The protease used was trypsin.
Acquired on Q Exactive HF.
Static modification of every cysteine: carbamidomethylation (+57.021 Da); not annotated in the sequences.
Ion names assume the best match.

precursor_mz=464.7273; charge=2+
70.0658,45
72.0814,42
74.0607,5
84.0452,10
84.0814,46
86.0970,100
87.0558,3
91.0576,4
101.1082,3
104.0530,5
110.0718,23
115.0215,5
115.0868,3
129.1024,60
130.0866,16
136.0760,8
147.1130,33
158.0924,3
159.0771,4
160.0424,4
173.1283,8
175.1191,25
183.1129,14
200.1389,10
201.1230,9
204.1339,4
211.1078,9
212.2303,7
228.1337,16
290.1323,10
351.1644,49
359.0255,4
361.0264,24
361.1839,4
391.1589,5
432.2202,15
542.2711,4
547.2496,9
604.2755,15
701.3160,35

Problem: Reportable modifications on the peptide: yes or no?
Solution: None.

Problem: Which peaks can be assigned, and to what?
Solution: 70.0658 (immonium P), 84.0452 (immonium E-H2O), 86.0970 (immonium L/I), 87.0558 (immonium N), 158.0924 (y1-NH3), 175.1191 (y1), 200.1389 (a2), 211.1078 (b2-NH3), 228.1337 (b2), 351.1644 (y7^2), 361.1839 (y3), 432.2202 (y4), 547.2496 (y5), 604.2755 (y6), 701.3160 (y7)

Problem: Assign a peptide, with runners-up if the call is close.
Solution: INPGDAGER (very strong, 98%)

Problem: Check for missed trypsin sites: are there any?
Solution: Zero.